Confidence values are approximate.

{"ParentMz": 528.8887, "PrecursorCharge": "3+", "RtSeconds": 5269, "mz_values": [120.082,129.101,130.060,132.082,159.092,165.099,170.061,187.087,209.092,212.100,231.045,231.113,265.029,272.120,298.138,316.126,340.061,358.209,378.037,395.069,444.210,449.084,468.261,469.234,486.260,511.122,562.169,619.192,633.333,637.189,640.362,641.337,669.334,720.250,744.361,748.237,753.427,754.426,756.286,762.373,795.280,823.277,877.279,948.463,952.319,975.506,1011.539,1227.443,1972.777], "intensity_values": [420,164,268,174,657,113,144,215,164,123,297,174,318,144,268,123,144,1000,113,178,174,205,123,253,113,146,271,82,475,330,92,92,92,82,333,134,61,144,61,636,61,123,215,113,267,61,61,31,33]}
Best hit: DC[Glutathione]LWEFQPNK (prob. 0.85) / anything else (prob. 0.15)
PTMs: glutathionylation on C2 | Formula: C68H97N17O23S2 | Precursor mass error: +3.7 ppm | Explained intensity: 51% | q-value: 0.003 | Protein: V-type proton ATPase catalytic subunit A (VHA-A, O23654) | Species: Arabidopsis thaliana | Order taken from the database: D1-L3, P8-K10
Peaks accounted for: y3 at 358.209; W immonium at 159.092; y6 at 762.373; y5 at 633.333; F immonium at 120.082; y6-18 at 744.361; b3 at 637.189; b5 at 952.319; y4-17 at 469.234; y1-18 at 129.101; internal WE at 316.126; b4 at 823.277; y4 at 486.260; y7 at 948.463; b3-18 at 619.192; a4 at 795.280; b7 at 1227.443

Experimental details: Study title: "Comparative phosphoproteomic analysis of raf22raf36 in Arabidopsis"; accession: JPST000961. In terms of species, the sample is from Arabidopsis thaliana. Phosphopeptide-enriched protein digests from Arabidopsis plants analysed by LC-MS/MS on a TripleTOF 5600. The protease here was trypsin. Note that the instrument was TripleTOF 5600.